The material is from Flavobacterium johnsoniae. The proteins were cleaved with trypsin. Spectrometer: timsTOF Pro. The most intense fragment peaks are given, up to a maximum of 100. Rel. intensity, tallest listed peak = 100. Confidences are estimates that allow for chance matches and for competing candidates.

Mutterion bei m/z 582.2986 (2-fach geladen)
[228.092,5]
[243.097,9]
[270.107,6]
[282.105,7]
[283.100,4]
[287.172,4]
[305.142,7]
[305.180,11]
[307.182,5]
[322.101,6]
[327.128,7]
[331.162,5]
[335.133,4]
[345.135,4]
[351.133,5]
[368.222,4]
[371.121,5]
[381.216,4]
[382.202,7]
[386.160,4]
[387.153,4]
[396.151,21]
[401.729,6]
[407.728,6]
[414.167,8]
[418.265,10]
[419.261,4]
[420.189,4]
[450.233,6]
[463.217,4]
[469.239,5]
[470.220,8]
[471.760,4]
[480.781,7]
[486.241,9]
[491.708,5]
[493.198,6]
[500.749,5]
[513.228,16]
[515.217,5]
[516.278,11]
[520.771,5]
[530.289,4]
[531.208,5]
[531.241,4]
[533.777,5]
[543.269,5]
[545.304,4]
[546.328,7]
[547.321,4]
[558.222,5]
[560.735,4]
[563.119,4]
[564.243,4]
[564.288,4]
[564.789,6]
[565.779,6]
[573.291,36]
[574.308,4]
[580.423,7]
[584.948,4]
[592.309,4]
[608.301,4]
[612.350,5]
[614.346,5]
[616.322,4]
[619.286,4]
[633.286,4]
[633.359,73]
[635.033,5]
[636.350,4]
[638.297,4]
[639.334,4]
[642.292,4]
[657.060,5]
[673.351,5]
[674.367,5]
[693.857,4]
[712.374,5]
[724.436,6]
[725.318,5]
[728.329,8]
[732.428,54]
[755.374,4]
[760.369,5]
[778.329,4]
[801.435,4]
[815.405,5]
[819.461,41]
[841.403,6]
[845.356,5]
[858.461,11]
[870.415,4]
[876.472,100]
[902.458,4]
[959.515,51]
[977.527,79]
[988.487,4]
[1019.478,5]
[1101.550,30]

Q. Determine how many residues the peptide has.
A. It has 12 residues.

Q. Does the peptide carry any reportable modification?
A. No modification to report.

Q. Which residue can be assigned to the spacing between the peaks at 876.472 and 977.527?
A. Gap: 101.055 | Match: threonine (T) | Residue mass: 101.048

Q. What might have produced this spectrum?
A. DATGSVSQISAK
Est. probability: 99%
Other contenders: none

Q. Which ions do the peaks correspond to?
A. 876.47 -> y9 | 977.53 -> y10 | 633.36 -> y6 | 732.43 -> y7 | 959.52 -> y10-H2O | 819.46 -> y8 | 573.29 -> p-H2O++ | 513.23 -> b6-H2O | 516.28 -> y11-NH3++ | 305.18 -> y3 | 858.46 -> y9-H2O | 418.27 -> y4 | 728.33 -> b8-H2O | 414.17 -> b5-H2O | 327.13 -> b4-H2O | 546.33 -> y5 | 270.11 -> b3-H2O | 841.40 -> b9-H2O | 331.16 -> int(GSVS) | 287.17 -> y3-H2O | 345.14 -> b4 | 531.24 -> b6 | 616.32 -> y6-NH3 | 801.44 -> y8-H2O

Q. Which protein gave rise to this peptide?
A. SusC/RagA family TonB-linked outer membrane protein (BKM63_08000, A0A1J7BVV5), residues 118 to 129; number of other genes with the same peptide: 1.

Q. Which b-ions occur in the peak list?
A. b4 and b6.

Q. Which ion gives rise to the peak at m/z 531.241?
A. At m/z 531.241 the ion is b6, which denotes the first 6 residues (DATGSV), charge 1+.

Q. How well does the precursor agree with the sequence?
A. m/z calculated: 582.2988. Resulting error: -0.3 ppm.